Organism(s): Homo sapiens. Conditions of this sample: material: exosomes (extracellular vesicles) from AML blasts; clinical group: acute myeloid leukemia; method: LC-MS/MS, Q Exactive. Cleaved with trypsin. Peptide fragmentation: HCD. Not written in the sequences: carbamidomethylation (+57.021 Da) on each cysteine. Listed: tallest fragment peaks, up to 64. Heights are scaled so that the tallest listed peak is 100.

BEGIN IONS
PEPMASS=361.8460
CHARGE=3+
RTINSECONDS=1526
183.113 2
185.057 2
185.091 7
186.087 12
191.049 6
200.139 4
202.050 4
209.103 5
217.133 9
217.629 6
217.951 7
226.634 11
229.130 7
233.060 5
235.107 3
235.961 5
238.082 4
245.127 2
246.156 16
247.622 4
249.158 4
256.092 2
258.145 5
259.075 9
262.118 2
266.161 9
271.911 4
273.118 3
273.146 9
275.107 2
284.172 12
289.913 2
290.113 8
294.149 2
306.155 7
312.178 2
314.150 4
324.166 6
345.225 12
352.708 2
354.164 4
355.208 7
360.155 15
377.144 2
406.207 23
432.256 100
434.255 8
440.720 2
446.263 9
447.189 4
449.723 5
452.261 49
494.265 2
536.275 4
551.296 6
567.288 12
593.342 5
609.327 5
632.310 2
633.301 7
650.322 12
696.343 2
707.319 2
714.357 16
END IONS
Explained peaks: 186.087 b2; 226.634 y4^2+; 245.127 a3; 256.092 b3-17; 266.161 y2-18; 273.118 b3; 284.172 y2; 306.155 int PAH; 355.208 y3; 360.155 int PFD; 406.207 y7^2+; 440.720 y8-18^2+; 447.189 int SPFD; 449.723 y8^2+; 452.261 y4; 567.288 y5; 696.343 y6-18; 714.357 y6
What it could be:
#1 GQSPFDPAHK (prob. 99%)
Modifications: none
Molecular formula: C48H70N14O15
Precursor error: +1.5 ppm
Species: Homo sapiens